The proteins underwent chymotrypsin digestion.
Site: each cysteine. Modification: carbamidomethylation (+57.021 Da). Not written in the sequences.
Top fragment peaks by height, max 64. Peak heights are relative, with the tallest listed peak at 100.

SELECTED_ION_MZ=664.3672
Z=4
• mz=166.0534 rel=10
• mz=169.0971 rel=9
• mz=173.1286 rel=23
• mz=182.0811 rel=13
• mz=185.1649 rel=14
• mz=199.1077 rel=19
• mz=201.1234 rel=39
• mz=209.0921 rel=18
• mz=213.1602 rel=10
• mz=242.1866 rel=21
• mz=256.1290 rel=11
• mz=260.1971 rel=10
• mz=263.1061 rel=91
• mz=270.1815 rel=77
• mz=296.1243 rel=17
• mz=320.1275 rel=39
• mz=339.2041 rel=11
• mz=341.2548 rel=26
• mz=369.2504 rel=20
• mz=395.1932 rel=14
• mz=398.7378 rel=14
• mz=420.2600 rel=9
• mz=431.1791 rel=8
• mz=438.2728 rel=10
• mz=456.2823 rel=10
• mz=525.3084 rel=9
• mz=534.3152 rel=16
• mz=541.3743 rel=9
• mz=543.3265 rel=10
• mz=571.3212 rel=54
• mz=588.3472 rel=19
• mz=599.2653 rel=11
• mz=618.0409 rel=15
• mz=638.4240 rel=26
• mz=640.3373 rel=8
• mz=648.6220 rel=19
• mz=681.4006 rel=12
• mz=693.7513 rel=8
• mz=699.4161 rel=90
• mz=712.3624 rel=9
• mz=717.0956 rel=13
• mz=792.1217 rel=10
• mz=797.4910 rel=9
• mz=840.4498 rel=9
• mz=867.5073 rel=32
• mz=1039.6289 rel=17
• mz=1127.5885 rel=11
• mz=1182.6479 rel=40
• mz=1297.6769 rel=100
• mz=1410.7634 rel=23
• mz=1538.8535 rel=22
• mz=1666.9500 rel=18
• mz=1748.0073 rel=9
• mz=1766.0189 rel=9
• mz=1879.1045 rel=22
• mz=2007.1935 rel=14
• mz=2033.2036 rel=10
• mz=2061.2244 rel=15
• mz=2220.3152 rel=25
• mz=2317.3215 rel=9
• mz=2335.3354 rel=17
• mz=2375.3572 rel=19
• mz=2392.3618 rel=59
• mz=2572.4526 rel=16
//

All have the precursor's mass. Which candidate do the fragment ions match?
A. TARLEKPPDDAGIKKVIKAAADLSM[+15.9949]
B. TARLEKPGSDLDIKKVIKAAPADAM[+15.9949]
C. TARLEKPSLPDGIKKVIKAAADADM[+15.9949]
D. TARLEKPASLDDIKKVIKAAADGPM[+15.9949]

TARLEKPASLDDIKKVIKAAADGPM[+15.9949], option D.

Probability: 99%
Peak annotations:
| m/z | ion |
|---|---|
| 166.0534 | y1 |
| 263.1061 | y2 |
| 320.1275 | y3 |
| 571.3212 | b5 |
| 699.4161 | b6 |
| 398.7378 | b7++ |
| 867.5073 | b8 |
| 534.3152 | b10++ |
| 1182.6479 | b11 |
| 1297.6769 | b12 |
| 1410.7634 | b13 |
| 1538.8535 | b14 |
| 1666.9500 | b15 |
| 1766.0189 | b16 |
| 1879.1045 | b17 |
| 2007.1935 | b18 |
| 1039.6289 | b19++ |
| 717.0956 | b20+++ |
| 2220.3152 | b21 |
| 2335.3354 | b22 |
| 2392.3618 | b23 |
| 199.1077 | y2-CH4SO |
| 256.1290 | y3-CH4SO |
| 712.3624 | y8-CH4SO |
| 681.4006 | b6-H2O |
| 525.3084 | b10-H2O++ |
| 640.3373 | b12-H2O++ |
| 1748.0073 | b16-H2O |
| 2061.2244 | b19-NH3 |
| 2317.3215 | b22-H2O |
| 543.3265 | a5 |
| 169.0971 | internal PA |
| 173.1286 | internal SL-CO |
| 185.1649 | internal VI-CO |
| 201.1234 | internal SL |
| 213.1602 | internal VI |
| 242.1866 | internal IK |
| 341.2548 | internal KVI |
| 431.1791 | internal SLDD |
| 599.2653 | internal PASLDD |